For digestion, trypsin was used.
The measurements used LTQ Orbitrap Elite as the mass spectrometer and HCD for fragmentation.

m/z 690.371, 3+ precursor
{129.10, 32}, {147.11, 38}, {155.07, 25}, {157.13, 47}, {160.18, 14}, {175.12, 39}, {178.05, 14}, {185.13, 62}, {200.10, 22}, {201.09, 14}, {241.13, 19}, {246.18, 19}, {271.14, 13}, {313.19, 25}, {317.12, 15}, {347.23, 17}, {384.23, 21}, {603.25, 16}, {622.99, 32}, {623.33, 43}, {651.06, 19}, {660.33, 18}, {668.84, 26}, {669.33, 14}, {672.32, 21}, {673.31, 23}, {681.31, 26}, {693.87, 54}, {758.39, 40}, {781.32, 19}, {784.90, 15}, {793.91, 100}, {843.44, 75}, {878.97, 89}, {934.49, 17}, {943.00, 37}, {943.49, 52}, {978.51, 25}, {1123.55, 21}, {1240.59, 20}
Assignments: 129.10 (y(1)-18) | 147.11 (y(1)) | 157.13 (a(2)) | 185.13 (b(2)) | 200.10 (internal AQ) | 201.09 (internal AE) | 246.18 (y(2)) | 271.14 (internal AQA) | 313.19 (b(3)) | 347.23 (y(3)) | 384.23 (b(4)) | 693.87 (y(13)^2) | 758.39 (y(14)^2) | 784.90 (y(15)-18^2) | 793.91 (y(15)^2) | 843.44 (y(16)^2) | 878.97 (y(17)^2) | 934.49 (y(18)-17^2) | 943.00 (y(18)^2) | 943.49 (y(18)^2 13C) | 978.51 (y(19)^2)
Peptide call: LAQAVAEGANRVDNVDVTVK
Match probability: 0.99
Runners-up: none
Modified residues: none | Calculated monoisotopic mass: 2068.0913 Da | Precursor neutral mass: 2068.091 Da | Order not shown by the fragments: G8-V17